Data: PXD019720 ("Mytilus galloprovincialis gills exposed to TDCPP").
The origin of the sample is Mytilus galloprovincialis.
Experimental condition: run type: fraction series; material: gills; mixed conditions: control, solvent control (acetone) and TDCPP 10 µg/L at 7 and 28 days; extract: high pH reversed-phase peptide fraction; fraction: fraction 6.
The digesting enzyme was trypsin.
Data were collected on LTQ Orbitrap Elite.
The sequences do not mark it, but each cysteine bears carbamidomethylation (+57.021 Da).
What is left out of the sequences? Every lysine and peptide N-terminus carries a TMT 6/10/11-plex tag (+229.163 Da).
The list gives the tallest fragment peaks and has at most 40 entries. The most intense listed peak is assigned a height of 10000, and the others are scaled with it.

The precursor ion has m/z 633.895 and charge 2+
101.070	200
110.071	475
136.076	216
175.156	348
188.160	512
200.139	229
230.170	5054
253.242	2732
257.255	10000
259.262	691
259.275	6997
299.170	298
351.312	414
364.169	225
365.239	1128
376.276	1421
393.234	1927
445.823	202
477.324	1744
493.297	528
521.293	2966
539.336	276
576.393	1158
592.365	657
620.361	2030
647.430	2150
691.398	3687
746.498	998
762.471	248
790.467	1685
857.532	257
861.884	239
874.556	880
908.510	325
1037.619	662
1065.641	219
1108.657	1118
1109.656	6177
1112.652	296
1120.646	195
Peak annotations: y1 = 376.276, y2 = 477.324, y3 = 576.393, y4 = 647.430, y5 = 746.498, y6 = 874.556, b1 = 393.234, b2 = 521.293, b3 = 620.361, b4 = 691.398, b5 = 790.467, y6-NH3 = 857.532, a1 = 365.239, a2 = 493.297, a3 = 592.365, a5 = 762.471, internal QVA = 299.170, immonium Q = 101.070, immonium Y = 136.076, tag ion = 230.170
Call: YQVAVTK - 99%
Modified residues: only the fixed ones; Monoisotopic mass: 1265.7749 Da; Intensity explained: 47%; Order taken from the database: none